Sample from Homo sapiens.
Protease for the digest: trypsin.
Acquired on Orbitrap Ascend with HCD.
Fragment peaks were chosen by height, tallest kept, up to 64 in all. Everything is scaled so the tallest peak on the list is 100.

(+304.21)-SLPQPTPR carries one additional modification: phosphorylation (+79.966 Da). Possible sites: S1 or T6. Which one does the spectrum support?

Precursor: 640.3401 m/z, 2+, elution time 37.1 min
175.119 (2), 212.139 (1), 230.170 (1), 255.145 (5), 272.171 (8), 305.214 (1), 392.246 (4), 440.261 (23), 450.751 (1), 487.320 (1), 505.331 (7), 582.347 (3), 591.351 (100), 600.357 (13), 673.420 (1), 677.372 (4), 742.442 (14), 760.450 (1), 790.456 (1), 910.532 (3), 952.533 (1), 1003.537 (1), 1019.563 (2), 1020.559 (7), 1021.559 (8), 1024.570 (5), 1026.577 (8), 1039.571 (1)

The fragment evidence, b1 at 392.246 and b2 at 505.331, agrees with T6 but not with S1. The site of modification is T6; the peptide is (+304.21)-SLPQPT(+79.97)PR.

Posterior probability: 98%
Peak identities:
175.119,y1
272.171,y2
392.246,b1
505.331,b2
255.145,y2-NH3
677.372,y6-H3PO4
790.456,y7-H3PO4
487.320,b2-H2O
910.532,b6-H3PO4
591.351,precursor-H3PO4++
305.214,whole tag